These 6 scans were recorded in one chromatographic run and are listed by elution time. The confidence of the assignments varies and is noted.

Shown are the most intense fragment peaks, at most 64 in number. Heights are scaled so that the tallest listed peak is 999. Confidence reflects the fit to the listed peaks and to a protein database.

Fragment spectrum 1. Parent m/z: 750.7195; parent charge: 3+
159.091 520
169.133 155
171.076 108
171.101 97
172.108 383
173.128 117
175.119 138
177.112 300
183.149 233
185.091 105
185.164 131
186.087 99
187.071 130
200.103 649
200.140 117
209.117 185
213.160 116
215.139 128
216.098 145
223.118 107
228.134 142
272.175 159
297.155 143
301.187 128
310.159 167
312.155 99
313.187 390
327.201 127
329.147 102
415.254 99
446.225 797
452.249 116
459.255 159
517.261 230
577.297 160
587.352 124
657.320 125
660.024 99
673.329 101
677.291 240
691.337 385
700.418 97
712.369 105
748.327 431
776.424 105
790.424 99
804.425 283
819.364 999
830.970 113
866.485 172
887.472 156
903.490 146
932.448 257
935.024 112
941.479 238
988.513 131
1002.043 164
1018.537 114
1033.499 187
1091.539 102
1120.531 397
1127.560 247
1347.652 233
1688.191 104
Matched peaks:
ion	m/z
y4	446.225
y5	517.261
y6	677.291
y7	748.327
y8	819.364
y9	932.448
y10	1033.499
y11	1120.531
y14	1347.652
b2	200.103
b3	313.187
b5	577.297
b7	691.337
b8	804.425
b9	903.490
b7-18	673.329
a2	172.108
a8	776.424
PS internal	185.091
IV-28 internal	185.164
IV internal	213.160
TI internal	215.139
TGG internal	216.098
GGI internal	228.134
GGIV internal	327.201
LSTI internal	415.254
ID: (+57.02)-AALYTGGIVGGLSTIAAC(+57.02)APSDK (medium)

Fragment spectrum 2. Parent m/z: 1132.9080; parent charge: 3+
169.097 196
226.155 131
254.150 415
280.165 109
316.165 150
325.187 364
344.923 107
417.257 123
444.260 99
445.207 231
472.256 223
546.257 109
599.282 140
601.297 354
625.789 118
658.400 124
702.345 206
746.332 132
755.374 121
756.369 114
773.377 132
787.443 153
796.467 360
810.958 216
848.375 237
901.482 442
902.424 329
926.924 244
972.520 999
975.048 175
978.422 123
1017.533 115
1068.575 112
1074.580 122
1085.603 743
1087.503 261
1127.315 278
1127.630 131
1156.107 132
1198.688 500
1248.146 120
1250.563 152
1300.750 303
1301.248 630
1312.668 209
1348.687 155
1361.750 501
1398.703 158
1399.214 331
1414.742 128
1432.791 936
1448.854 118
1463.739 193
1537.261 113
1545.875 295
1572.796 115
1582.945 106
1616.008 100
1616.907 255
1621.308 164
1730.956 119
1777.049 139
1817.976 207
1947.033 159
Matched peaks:
ion	m/z
y4	417.257
y6	658.400
y7	787.443
y8	901.482
y9	972.520
y10	1085.603
y11	1198.688
y12	1361.750
y13	1432.791
y14	1545.875
y15	1616.907
y16	1730.956
y17	1817.976
y18	1947.033
y19(2+)	1017.533
y23(2+)	1248.146
y24(2+)	1312.668
y26(2+)	1398.703
b2	254.150
b3	325.187
b4	472.256
b5	601.297
b6	702.345
b7	773.377
b8	902.424
b10	1087.503
b11	1250.563
y10-17	1068.575
b7-18	755.374
a2	226.155
a4	444.260
PA internal	169.097
PAF internal	316.165
PAFE internal	445.207
PAFET internal	546.257
y26(2+) M+1	1399.214
ID: (+57.02)-VPAFETAEGQYLSESNAIAYLLANEQLRGGK (medium)

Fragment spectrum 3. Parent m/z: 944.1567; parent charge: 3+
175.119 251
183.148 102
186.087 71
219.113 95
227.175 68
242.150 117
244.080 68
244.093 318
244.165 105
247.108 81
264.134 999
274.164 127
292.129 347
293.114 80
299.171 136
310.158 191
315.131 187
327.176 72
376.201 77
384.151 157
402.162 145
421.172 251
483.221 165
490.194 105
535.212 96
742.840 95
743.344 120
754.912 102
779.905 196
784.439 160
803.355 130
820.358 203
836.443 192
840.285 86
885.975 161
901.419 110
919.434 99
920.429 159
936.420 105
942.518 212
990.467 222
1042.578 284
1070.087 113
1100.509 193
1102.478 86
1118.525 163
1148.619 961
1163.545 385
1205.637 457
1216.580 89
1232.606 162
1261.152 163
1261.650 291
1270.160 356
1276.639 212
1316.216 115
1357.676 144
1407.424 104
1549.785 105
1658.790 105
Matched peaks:
ion	m/z
y1	175.119
y6	784.439
y13(2+)	779.905
y14(2+)	836.443
y15(2+)	885.975
y16(2+)	942.518
y18(2+)	1042.578
y20(2+)	1148.619
y21(2+)	1205.637
y22(2+)	1270.160
b2	292.129
b3	421.172
b4	535.212
y9-17	1100.509
y22-18(2+)	1261.152
y22-17(2+)	1261.650
a2	264.134
LL internal	227.175
QI internal	242.150
EN internal	244.093
YE internal	293.114
ID: (+57.02)-AYENPDSLLVLTQIVMSDRPVQER (very low)

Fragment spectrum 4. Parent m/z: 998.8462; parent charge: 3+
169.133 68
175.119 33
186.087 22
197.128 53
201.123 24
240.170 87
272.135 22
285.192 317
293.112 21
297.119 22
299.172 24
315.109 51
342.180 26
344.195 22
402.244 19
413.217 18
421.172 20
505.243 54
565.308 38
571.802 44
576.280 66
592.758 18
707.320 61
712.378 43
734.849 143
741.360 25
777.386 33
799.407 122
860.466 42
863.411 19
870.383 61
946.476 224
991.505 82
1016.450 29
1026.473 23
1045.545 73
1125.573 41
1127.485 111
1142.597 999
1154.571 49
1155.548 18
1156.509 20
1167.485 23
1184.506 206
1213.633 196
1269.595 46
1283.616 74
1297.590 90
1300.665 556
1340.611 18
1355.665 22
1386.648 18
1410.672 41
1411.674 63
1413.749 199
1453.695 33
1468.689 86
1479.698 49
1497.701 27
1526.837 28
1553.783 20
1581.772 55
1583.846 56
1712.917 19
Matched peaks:
ion	m/z
y1	175.119
y3	402.244
y4	565.308
y5	712.378
y6	799.407
y7	946.476
y8	1045.545
y9	1142.597
y9(2+)	571.802
y10	1213.633
y11	1300.665
y12	1413.749
y13	1526.837
y14	1583.846
y23(2+)	1355.665
b2	285.192
b7	860.466
b8	991.505
b9	1154.571
b10	1283.616
b11	1411.674
b12	1468.689
b12(2+)	734.849
b13	1581.772
y2-17	272.135
y9-17	1125.573
a13	1553.783
PV-28 internal	169.133
QG internal	186.087
PV internal	197.128
IS internal	201.123
YE internal	293.112
QGL internal	299.172
PPF internal	342.180
PVF internal	344.195
YEQ internal	421.172
PPFY internal	505.243
PPFYA internal	576.280
PPFYAM internal	707.320
PVFSFY internal	741.360
ID: (+57.02)-VKPPFYAMYEQGLISAPVFSFYLNR (low) or VK(+57.02)PPFYAMYEQGLISAPVFSFYLNR (very low)
Same sequence; the site is what is uncertain.

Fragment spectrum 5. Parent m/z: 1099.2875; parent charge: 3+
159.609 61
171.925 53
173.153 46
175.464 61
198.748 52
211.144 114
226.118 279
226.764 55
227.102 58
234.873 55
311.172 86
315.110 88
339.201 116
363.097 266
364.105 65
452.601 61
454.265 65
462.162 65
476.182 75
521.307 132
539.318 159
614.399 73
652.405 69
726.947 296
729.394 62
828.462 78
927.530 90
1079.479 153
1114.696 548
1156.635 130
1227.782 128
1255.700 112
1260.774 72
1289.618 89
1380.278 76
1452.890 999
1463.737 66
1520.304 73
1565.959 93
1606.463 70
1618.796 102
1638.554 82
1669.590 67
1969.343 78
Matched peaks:
ion	m/z
y10	1114.696
y11	1227.782
y11(2+)	614.399
y13	1452.890
y13(2+)	726.947
y14	1565.959
b6	539.318
b7	652.405
b12	1156.635
b13	1255.700
b4-18	311.172
b6-18	521.307
PI internal	211.144
PQ internal	226.118
IPQ internal	339.201
SC(+57.02)D internal	363.097
VSC(+57.02)D internal	462.162
SC(+57.02)DL internal	476.182
ID: IGGTPIIGGQYVVSC(+57.02)DLIPQLPVIK(+57.02)FVLGGK (very low)

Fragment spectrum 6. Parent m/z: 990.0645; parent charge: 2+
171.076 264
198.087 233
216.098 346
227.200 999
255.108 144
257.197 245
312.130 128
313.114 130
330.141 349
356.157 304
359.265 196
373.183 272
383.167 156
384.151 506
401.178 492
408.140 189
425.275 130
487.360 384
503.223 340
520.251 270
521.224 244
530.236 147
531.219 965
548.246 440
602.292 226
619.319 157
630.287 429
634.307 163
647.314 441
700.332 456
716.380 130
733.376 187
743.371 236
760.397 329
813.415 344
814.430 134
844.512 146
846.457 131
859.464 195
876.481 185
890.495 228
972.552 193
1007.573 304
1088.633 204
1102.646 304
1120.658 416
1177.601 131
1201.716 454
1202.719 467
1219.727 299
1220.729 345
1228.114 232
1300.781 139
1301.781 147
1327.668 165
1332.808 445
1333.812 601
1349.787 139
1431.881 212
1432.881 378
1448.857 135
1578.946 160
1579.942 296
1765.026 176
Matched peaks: nothing assigned
ID: unidentified

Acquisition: This sample is of Drosophila melanogaster origin. Sample details: material: ovary; extract: streptavidin-enriched biotinylated peptides. Peptides were generated by digestion with trypsin. Which instrument and fragmentation? Orbitrap Eclipse and HCD.